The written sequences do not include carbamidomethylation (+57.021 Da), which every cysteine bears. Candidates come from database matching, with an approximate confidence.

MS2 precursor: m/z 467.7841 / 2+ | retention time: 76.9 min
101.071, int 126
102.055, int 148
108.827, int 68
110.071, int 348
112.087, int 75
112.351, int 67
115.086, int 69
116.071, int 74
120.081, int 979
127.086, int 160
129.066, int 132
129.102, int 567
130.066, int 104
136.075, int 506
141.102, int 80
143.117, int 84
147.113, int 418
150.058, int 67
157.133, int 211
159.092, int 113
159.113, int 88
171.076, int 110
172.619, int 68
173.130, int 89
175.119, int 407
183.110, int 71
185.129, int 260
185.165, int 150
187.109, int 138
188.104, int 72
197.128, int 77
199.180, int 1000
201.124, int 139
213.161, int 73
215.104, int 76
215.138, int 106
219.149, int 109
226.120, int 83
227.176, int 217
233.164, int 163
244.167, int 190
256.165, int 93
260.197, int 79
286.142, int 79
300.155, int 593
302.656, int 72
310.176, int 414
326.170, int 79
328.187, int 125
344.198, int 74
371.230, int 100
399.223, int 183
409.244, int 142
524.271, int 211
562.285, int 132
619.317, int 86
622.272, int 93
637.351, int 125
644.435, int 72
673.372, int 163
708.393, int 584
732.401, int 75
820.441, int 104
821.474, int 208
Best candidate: LLAIDVYK
Confidence in the match: firm, 99%
Modified residues: none; Calculated mass: 933.5535 Da; Precursor error: +0.1 ppm; From protein: DUF411 domain-containing protein (Rmet_1155, Q1LP85); Position in protein: 30-37; Stretches of unproven order: none
Fragment assignments:
a2: 199.180
internal AID: 300.155
y6: 708.393
y1-H2O: 129.102
immonium Y: 136.075
y1: 147.113
y2: 310.176
b2: 227.176
y4: 524.271
y7: 821.474
internal AIDV: 399.223
y3: 409.244
y5: 637.351
internal IDV: 328.187

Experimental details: Source species: Cupriavidus metallidurans CH34. Conditions of this sample: medium: Tris-buffered mineral salt medium with sodium gluconate. Digestion was done with trypsin. Acquisition details: instrument Orbitrap Exploris 480, fragmentation HCD.